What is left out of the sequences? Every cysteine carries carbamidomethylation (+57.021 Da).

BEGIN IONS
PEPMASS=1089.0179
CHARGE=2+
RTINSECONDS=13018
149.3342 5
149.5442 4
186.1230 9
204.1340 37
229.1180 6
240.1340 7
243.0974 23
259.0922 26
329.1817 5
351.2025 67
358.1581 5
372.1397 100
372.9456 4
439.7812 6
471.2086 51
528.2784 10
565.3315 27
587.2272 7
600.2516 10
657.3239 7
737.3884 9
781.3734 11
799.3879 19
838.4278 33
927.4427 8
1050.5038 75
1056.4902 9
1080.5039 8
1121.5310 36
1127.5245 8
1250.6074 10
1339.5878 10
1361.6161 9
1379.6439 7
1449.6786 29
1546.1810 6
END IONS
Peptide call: (ac)-AEEVEKAQEAPDTGDTIFGK, 99%
Modified residues: acetylation on the N-terminus
Chemical formula: C93H145N23O37
Precursor mass error: +1.9 ppm
Protein match: HIT domain-containing protein (TRIADDRAFT_35755, B3RU19)
Protein positions: 2-21
Neutral mass: 2176.021 Da
Peak assignments:
204.1340	y2
351.2025	y3
565.3315	y5
737.3884	y7
838.4278	y8
1050.5038	y10
1121.5310	y11
1250.6074	y12
1449.6786	y14
243.0974	b2
372.1397	b3
471.2086	b4
600.2516	b5
799.3879	b7
927.4427	b8
1056.4902	b9
1127.5245	b10
1339.5878	b12
186.1230	y2-18
1361.6161	y13-17
781.3734	b7-18
1080.5039	precursor-17^2
229.1180	int. EV
259.0922	int. EE
329.1817	int. EKA
358.1581	int. EEV
587.2272	int. PDTGDT

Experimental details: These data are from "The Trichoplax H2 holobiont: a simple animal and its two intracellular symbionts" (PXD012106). Organism(s): Trichoplax sp. H2. Experimental condition: material: whole animals. Cleavage enzyme: trypsin. Peptides were fragmented with HCD and the spectra were recorded on Q Exactive.